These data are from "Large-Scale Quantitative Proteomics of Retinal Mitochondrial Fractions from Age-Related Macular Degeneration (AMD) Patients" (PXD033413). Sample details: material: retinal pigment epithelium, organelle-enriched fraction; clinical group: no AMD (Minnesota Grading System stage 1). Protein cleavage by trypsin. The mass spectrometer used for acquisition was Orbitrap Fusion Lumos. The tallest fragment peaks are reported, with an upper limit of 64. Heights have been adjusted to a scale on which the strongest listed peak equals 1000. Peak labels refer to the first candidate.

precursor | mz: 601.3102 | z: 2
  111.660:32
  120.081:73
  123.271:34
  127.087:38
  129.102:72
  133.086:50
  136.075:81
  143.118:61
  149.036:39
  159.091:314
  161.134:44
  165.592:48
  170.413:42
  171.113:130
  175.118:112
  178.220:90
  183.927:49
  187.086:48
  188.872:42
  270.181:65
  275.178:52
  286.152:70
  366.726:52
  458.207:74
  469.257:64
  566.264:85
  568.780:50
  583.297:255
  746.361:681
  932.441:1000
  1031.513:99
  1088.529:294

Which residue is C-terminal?
That is arginine (R).

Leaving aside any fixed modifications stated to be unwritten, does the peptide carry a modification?
No, none.

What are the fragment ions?
y1 +R 175.118; y3 +FF 469.257; y4 +N 583.297; y5 +Y 746.361; y6 +W 932.441; y7 +V 1031.513; y8 +G 1088.529; b2 +LG 171.113; b3 +V 270.181; y4-17 566.264; y6-17^2 458.207; a2 143.118; internal-VW 286.152; imm. F 120.081; imm. Y 136.075; imm. W 159.091

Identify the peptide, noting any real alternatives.
LGVWYNFFR
Reliability: 99%

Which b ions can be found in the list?
b2 and b3.